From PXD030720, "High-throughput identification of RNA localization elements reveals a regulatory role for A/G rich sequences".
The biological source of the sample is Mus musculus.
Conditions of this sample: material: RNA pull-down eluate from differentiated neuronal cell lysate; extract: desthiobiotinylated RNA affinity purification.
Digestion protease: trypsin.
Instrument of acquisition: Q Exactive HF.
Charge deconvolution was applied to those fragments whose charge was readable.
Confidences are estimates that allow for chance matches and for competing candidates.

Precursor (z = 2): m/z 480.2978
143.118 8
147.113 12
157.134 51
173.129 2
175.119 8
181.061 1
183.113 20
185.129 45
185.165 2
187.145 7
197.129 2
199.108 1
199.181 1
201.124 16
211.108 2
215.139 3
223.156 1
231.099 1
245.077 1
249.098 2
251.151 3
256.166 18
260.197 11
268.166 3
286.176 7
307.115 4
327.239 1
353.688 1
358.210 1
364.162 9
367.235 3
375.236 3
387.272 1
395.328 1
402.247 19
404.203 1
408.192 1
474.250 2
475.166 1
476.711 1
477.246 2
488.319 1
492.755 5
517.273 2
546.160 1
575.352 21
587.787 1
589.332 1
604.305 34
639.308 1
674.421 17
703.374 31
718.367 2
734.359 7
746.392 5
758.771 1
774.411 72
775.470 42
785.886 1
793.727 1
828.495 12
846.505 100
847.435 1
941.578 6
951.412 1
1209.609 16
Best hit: IASLSTIVR
Chance of being right: 99%
Also possible: n/a
Theoretical neutral mass: 958.5811 Da | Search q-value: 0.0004 | Species: Mus musculus | Precursor neutral mass: 958.581 Da | Order not shown by the fragments: S3-L4, I7-V8
Marked peaks: y8 = 846.505, a2 = 157.134, b2 = 185.129, y7 = 775.470, y5 = 575.352, internal SL-H2O = 183.113, internal SL = 201.124, y8-H2O = 828.495, y1 = 175.119, internal TI-CO = 187.145, internal TI = 215.139, b4-H2O = 367.235, internal SL-CO = 173.129, internal TI-H2O = 197.129, y4 = 488.319, y3 = 387.272